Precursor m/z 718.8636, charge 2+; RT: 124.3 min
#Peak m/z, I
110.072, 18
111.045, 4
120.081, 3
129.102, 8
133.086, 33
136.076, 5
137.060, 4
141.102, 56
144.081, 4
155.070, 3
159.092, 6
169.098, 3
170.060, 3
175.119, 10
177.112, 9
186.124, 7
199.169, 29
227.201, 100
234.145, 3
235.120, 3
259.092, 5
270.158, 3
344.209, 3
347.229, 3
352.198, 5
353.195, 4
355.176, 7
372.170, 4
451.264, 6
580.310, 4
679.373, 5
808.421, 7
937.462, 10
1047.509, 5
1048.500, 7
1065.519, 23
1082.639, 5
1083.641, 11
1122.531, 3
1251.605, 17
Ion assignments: 175.119 = y1 +R, 451.264 = y3 +LY, 580.310 = y4 +E, 679.373 = y5 +V, 808.421 = y6 +E, 937.462 = y7 +E, 1065.519 = y8 +Q, 1251.605 = y9 +W, 186.124 = b1 +[Carbamidomethyl]-K, 1047.509 = y8-H2O, 1048.500 = y8-NH3, 355.176 = b2-NH3, 344.209 = a2, 136.076 = imm(Y), 159.092 = imm(W)
Possible sequences: {"[Carbamidomethyl]-KWQEEVELYR": "moderate", "K[Carbamidomethyl]WQEEVELYR": "very low"}
The fragments leave the site open.
From protein: Apolipoprotein A-I (APOA1, P02648)
Organism: Canis lupus

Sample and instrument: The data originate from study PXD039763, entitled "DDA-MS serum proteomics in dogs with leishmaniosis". The specimen is from Canis lupus familiaris. Digestion enzyme: trypsin. Instrument for these spectra: Q Exactive.